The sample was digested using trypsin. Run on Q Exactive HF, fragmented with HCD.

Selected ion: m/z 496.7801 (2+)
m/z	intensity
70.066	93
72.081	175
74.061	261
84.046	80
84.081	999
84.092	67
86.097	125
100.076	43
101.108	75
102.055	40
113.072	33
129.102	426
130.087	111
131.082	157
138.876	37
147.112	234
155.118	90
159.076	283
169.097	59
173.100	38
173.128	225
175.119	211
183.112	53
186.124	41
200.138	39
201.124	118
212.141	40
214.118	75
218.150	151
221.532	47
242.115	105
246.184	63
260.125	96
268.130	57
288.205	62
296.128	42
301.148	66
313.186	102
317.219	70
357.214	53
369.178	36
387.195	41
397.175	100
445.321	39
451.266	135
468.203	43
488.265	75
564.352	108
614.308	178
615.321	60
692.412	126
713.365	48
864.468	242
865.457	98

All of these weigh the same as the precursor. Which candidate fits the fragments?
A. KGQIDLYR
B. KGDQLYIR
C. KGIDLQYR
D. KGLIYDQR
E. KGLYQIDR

B
The b and y ions that match come to 4 for A, 8 for B, 3 for C, 3 for D and 3 for E.

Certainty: 0.99
Assignments:
* 175.119 = y1 +R
* 288.205 = y2 +I
* 451.266 = y3 +Y
* 564.352 = y4 +L
* 692.412 = y5 +Q
* 864.468 = y7 +GD
* 186.124 = b2 +KG
* 301.148 = b3 +D
* 169.097 = b2-NH3
* 101.108 = a1
* 488.265 = parent-NH3^2
* 84.046 = Imm-Q-NH3
* 84.081 = Imm-K-NH3
* 86.097 = Imm-L/I